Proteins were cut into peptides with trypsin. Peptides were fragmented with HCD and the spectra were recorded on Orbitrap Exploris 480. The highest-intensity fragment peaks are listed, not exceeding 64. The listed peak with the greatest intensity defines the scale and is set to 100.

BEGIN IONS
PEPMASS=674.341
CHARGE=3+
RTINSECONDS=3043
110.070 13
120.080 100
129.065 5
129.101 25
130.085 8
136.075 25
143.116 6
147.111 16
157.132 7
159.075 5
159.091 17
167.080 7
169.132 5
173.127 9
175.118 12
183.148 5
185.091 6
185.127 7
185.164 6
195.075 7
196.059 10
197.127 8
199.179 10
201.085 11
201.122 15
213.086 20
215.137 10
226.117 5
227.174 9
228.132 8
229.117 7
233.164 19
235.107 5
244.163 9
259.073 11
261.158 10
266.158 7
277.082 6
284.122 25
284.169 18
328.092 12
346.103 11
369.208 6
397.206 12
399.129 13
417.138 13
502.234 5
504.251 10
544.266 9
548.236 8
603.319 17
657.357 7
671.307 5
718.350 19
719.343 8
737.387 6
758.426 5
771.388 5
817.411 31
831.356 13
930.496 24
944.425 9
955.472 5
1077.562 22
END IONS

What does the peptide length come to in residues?
The peptide is 18 residues long.

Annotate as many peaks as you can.
ion	m/z
y1	147.111
y2	284.169
y4	504.251
y5	603.319
y6	718.350
y7	817.411
y8	930.496
y9	1077.562
y13++	737.387
b2	277.082
b5	548.236
b8	831.356
b9	944.425
y1-H2O	129.101
y1-NH3	130.085
y2-H2O	266.158
b2-CH4SO	213.086
b2-H2O	259.073
b3-H2O	346.103
b4-H2O	417.138
internal-AL-CO	157.132
internal-SA	159.075
internal-AL	185.127
internal-LF-CO	233.164
internal-LF	261.158
internal-PDA	284.122
internal-SALP	369.208
internal-ALPD	397.206
internal-PDALFI	657.357
Imm-H	110.070
Imm-F	120.080
Imm-Y	136.075

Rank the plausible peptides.
EM[Oxidation]SALPDALFIVDVGYHK
Chance of being right: 0.99

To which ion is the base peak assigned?
Peak at m/z 120.080, assigned Imm-F: the immonium ion of phenylalanine.

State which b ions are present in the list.
b2, b5, b8 and b9.

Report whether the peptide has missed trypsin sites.
There are none.